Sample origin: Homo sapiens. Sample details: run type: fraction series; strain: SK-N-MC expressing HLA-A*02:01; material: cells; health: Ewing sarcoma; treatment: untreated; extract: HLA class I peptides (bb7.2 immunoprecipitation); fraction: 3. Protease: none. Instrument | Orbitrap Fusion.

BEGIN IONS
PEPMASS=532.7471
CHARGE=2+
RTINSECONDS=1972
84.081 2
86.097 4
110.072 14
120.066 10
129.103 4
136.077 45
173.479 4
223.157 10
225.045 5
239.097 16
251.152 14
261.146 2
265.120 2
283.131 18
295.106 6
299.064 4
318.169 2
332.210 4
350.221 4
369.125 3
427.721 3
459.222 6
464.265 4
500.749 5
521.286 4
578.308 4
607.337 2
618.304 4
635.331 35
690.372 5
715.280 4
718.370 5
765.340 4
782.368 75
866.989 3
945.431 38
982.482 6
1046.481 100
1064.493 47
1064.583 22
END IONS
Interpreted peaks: y(1) +T = 120.066 | y(2) +Y = 283.131 | y(7) = 715.280 | b(2) +HL = 251.152 | b(3) +V = 350.221 | b(4) +N = 464.265 | b(5) +G = 521.286 | b(5)^2 = 261.146 | b(6) +G = 578.308 | b(7) +G = 635.331 | b(7)^2 = 318.169 | b(8) +M(ox) = 782.368 | b(9) +Y = 945.431 | y(2)-H2O = 265.120 | b(3)-H2O = 332.210 | b(7)-NH3 = 618.304 | b(8)-CH4SO = 718.370 | b(8)-NH3 = 765.340 | a(2) = 223.157 | a(7) = 607.337 | precursor-CH4SO^2 = 500.749 | precursor = 1064.493 | imm. L/I = 86.097 | imm. H = 110.072 | imm. Y = 136.077
Call: HLVNGGGM(ox)YT
Reliability: 99%
Elemental formula: C45H69N13O15S | Theoretical neutral mass: 1063.4757 Da | Precursor mass error: +3.7 ppm | Bonds covered: 8 of 9 | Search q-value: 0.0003 | Protein: Cell adhesion molecule-related/down-regulated by oncogenes (CDON, Q4KMG0) | Measured neutral mass: 1063.480 Da